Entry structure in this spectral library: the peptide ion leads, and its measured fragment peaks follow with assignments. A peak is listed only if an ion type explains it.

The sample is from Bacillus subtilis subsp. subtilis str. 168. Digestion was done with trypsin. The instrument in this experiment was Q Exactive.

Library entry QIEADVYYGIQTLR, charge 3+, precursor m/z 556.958
<pre>
101.072;2 a1+
102.056;1 imm. E
136.076;100 imm. Y
143.118;5 int GI-CO
171.112;1 int GI
175.119;7 y1+
187.145;2 int TL-CO
197.129;5 int TL-H2O
201.088;1 int EA
214.156;3 a2+
215.140;1 int TL
221.092;2 int YG
225.124;2 b2-NH3+
242.151;3 b2+
243.134;1 int IE
288.204;2 y2+
298.104;2 int EAD-H2O
316.116;3 int EAD
354.167;3 b3-NH3+
371.193;1 b3+
389.252;6 y3+
425.745;1 y7++
429.198;1 int IEAD
499.299;2 y4-H2O+
500.285;2 y4-NH3+
517.312;18 y4+
539.246;5 b5-H2O+
540.238;4 b5-NH3+
630.396;6 y5+
638.311;5 b6-H2O+
656.329;7 b6+
670.393;1 y6-NH3+
687.417;34 y6+
801.379;3 b7-H2O+
819.397;2 b7+
850.482;18 y7+
1013.554;1 y8+
</pre>
Match probability: 0.99

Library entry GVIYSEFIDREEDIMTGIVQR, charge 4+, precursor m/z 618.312
<pre>
102.055;4 imm. E
104.053;40 imm. M
120.081;13 imm. F
129.102;100 a2+
136.076;86 imm. Y
143.118;15 int GI-CO
157.097;30 b2+
159.076;4 int TG
171.112;4 int GI
175.119;34 y1+
189.087;8 int SE-CO
199.072;2 int SE-H2O
205.100;2 int MT-CO
215.084;2 int MT-H2O
217.082;9 int SE
223.107;12 int YS-CO
228.134;6 int VQ
233.094;12 int MT
249.160;40 int IY-CO
251.101;12 int YS
270.181;32 b3+
272.159;8 int TGI
277.155;15 int IY
286.152;12 y2-NH3+
303.178;22 y2+
364.148;6 int SEF
385.219;6 y3-NH3+
402.246;76 y3+
515.332;23 y4+
530.222;6 int DREE
572.352;93 y5+
673.399;95 y6+
786.429;8 y7-H2O+
804.441;22 y7+
902.453;6 y15-H2O++
2019.993;8 y17-H2O+
</pre>
Match probability: 0.99

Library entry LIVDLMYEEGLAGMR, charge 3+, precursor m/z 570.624
<pre>
102.055;29 imm. E
104.053;22 imm. M
136.076;100 imm. Y
175.119;32 y1+
199.181;60 a2+
227.175;27 b2+
328.187;23 int IVD
363.181;34 y3+
434.220;52 y4+
441.271;20 b4+
604.325;42 y6+
733.361;20 y7+
862.408;21 y8+
</pre>
Match probability: 0.99